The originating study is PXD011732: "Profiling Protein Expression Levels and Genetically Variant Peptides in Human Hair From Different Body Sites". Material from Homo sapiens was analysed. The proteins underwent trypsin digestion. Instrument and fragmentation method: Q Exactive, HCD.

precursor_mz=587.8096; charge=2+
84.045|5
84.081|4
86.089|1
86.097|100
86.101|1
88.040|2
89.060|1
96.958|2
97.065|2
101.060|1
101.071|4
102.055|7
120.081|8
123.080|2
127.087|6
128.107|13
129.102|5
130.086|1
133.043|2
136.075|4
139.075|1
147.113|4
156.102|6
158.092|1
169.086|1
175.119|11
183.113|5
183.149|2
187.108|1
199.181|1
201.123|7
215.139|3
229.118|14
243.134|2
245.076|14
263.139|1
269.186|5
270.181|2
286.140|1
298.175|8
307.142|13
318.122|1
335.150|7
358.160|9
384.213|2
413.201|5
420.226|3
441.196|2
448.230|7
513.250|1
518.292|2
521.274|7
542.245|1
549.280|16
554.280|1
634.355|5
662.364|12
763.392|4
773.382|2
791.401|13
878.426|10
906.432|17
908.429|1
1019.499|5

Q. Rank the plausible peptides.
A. [Acetyl]-ILDELTLC[Carbamidomethyl]R
Assignment confidence: probable

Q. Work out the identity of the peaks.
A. 175.119 -> y1, 335.150 -> y2, 448.230 -> y3, 549.280 -> y4, 662.364 -> y5, 791.401 -> y6, 906.432 -> y7, 156.102 -> b1, 269.186 -> b2, 384.213 -> b3, 513.250 -> b4, 158.092 -> y1-NH3, 318.122 -> y2-NH3, 128.107 -> a1, 201.123 -> int(LD-CO), 215.139 -> int(LT), 229.118 -> int(LD), 243.134 -> int(EL), 245.076 -> int(DE), 358.160 -> int(LDE), 84.045 -> immonium E-H2O, 86.097 -> immonium L/I, 88.040 -> immonium D, 102.055 -> immonium E, 133.043 -> immonium C(cam)

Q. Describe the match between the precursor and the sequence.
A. theoretical_mz=587.8105; error=-1.5 ppm.

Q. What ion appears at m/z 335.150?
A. The peak at m/z 335.150 is assigned to y2, which represents the last 2 residues (CR), charge 1+.

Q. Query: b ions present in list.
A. b1, b2, b3 and b4.